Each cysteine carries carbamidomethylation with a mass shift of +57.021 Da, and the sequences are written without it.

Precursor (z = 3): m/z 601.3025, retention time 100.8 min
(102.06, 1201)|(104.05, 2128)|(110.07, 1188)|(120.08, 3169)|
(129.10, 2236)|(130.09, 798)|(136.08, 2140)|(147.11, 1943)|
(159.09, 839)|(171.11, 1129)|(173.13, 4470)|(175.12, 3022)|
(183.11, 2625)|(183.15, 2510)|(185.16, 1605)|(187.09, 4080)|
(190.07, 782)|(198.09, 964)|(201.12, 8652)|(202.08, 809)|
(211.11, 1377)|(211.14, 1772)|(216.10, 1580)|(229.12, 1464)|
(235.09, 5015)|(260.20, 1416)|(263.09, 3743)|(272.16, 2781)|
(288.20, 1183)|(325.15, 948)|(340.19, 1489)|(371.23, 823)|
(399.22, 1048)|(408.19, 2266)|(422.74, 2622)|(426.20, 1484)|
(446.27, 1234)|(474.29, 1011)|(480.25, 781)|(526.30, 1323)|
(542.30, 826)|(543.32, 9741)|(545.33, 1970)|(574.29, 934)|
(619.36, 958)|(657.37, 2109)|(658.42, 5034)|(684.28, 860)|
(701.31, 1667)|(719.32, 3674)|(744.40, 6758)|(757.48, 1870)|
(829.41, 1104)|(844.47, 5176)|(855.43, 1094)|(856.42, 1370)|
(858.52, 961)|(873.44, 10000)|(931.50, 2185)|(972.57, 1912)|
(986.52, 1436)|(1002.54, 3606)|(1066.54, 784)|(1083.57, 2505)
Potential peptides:
#1 MMLGATNPLESNPGTIR (0.99)
Modifications: none
Chemical formula: C75H128N22O25S2
Bonds covered: 10 of 16
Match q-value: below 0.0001
Protein: Nucleoside diphosphate kinase (DPMN_116739, A0A9D4KPC5)
Protein positions: 91-107
Observed mass: 1800.886 Da
Residues whose order the peaks leave open: L3-N7, G14-T15
Ions assigned:
102.06: imm E
104.05: imm M
171.11: internal LG
175.12: y1
183.15: internal PL-CO
198.09: internal TN-H2O
202.08: internal SN
211.14: internal PL
216.10: internal TN
235.09: a2
263.09: b2
272.16: y5²⁺
288.20: y2
340.19: internal PLE
446.27: y4
526.30: y5-NH3
542.30: y10²⁺
543.32: y5
657.37: y6
701.31: b7-H2O
719.32: b7
744.40: y7
855.43: y8-H2O
856.42: y8-NH3
873.44: y8
986.52: y9
1083.57: y10

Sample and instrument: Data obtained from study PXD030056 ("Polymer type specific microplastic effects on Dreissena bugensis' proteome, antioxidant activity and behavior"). The sample comes from Dreissena rostriformis bugensis. Sample conditions: material: digestive gland. Protease used: trypsin. The data come from Q Exactive HF-X.